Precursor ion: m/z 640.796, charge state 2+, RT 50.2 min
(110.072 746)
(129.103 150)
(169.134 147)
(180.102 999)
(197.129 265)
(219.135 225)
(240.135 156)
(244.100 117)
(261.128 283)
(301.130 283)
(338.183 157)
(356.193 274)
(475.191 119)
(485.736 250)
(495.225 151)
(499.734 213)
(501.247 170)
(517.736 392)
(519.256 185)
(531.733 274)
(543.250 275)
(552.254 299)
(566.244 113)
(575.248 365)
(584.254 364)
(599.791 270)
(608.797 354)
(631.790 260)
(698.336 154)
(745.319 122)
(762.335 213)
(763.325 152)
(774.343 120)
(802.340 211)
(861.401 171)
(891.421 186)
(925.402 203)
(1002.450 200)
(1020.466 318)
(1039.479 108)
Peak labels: y2 +SL 219.135, y3 +H 356.193, y4 +Y 519.256, y6 +ED 763.325, y7 +K 891.421, y8 +E 1020.466, y9++ +M[Oxidation] 584.254, b2 +LM[Oxidation] 261.128, b6 762.335, b7 +Y 925.402, b8++ +H 531.733, b9++ +S 575.248, y3-H2O 338.183, y4-H2O 501.247, y8-H2O 1002.450, y9-CH4SO++ 552.254, b2-CH4SO 197.129, b6-CH4SO 698.336, b7-CH4SO 861.401, b9-H2O++ 566.244, precursor-CH4SO++ 608.797, precursor-H2O++ 631.790, int. YH 301.130, immonium H 110.072
Sequence: LM[Oxidation]EKEDYHSL, secure, 99%
PTMs: oxidation on M2
Matched intensity: 62%
Backbone bonds with an ion: 8 of 9
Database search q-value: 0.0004
Organism: Homo sapiens
Observed mass: 1279.577 Da

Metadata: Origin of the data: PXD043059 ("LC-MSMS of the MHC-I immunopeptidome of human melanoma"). organism=Homo sapiens. Tissue or cell lysis in CHAPS buffer, MHC I immunoprecipitation with W6/32 antibody beads, acid elution, C18 stage-tip peptide isolation; nanoLC-MS/MS on Orbitrap (Q Exactive HF / HF-X), positive mode, data-dependent acquisition. Sample conditions: extract: MHC class I immunoprecipitated peptides. Peptides analyzed as is, no protease digest.